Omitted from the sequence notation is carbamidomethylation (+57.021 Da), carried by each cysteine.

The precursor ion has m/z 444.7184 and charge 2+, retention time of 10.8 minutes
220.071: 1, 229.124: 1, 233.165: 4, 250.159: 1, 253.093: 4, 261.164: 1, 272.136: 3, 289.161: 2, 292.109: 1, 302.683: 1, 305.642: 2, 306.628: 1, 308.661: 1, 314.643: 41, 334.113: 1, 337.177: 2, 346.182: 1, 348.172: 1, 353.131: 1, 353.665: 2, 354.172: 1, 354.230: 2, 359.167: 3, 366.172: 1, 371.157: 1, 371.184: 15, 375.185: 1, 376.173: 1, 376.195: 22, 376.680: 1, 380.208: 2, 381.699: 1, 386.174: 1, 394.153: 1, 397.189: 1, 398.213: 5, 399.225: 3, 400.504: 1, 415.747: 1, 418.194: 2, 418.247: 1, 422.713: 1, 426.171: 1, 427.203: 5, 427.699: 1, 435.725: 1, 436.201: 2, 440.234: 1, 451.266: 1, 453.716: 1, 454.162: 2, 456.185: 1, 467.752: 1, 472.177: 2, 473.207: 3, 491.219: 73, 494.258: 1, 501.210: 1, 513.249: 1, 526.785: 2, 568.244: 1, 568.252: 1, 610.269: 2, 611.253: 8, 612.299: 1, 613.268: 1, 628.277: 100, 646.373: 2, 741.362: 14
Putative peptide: FLHDSNR, probability 99%
Molecular formula: C38H57N13O12
Calculated monoisotopic mass: 887.4250 Da
Mass error: -3.1 ppm
Matched intensity: 81%
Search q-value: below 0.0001
Precursor neutral mass: 887.422 Da
Residues whose order the peaks leave open: N6-R7
Fragment assignments:
289.161: y2
376.195: y3
491.219: y4
628.277: y5
314.643: y5 2+
741.362: y6
371.184: y6 2+
398.213: b3
513.249: b4
272.136: y2-NH3
359.167: y3-NH3
473.207: y4-H2O
610.269: y5-H2O
611.253: y5-NH3
305.642: y5-H2O 2+
380.208: b3-H2O
233.165: a2
436.201: p-NH3 2+
253.093: internal HD

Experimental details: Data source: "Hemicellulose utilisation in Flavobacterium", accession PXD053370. The sample was obtained from Flavobacterium sp. F52. Sample details: material: whole cells; medium: minimal A medium with glucose. The protein sample was treated with trypsin for digestion. Data were collected on Orbitrap Fusion.